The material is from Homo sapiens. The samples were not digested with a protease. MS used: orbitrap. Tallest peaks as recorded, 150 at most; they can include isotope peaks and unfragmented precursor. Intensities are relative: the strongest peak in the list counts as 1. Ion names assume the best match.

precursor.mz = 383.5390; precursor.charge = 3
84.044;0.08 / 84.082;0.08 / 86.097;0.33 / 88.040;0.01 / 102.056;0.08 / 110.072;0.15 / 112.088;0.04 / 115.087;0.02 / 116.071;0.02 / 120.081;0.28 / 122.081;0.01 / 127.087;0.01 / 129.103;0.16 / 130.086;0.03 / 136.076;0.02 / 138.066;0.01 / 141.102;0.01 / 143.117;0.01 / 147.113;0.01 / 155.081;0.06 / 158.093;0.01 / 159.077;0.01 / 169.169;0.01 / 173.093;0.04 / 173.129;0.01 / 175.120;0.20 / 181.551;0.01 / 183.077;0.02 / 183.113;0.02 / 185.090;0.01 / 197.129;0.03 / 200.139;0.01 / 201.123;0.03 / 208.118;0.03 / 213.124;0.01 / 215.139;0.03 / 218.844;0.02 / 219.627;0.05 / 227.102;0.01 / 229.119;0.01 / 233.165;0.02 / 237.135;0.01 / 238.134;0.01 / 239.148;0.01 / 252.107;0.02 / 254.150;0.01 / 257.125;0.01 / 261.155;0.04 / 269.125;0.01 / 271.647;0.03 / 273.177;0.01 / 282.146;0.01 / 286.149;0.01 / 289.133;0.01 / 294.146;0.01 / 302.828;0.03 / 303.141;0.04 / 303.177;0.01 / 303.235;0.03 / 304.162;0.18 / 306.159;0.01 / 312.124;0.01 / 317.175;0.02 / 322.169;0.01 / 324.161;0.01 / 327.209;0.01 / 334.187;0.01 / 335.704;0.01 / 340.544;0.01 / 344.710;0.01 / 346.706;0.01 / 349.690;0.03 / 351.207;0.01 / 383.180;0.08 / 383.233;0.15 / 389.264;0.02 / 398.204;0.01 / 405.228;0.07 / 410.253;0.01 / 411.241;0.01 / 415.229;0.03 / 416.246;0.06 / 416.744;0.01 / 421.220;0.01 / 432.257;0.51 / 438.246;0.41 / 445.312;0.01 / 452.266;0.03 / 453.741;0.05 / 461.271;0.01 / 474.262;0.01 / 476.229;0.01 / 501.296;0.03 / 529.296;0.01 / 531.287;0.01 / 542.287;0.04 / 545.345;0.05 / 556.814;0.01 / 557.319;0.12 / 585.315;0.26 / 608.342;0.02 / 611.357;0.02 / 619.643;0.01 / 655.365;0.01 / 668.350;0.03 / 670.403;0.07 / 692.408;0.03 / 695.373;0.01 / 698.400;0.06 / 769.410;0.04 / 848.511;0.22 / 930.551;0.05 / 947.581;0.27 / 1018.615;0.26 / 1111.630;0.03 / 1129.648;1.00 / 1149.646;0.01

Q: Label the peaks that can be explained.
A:
mz,ion
84.044,imm. E-H2O
86.097,imm. L/I
102.056,a_1
110.072,imm. H
112.088,imm. R-NH3
158.093,y_1-NH3
175.120,y_1
215.139,a_2
271.647,y_4++
289.133,y_2-NH3
302.828,y_7+++
304.162,b_5++
306.159,y_2
405.228,y_3
453.741,y_7++
476.229,b_4-H2O
542.287,y_4
655.365,y_5
769.410,y_6

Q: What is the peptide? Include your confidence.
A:
- EIHNIHVMR [0.99]
Likely co-fragmented peptide: EAVRFIKER, 3+, precursor 383.23. Ions: y_3 432.257, y_5 692.408, y_6 848.511, y_7 947.581, y_8 1018.615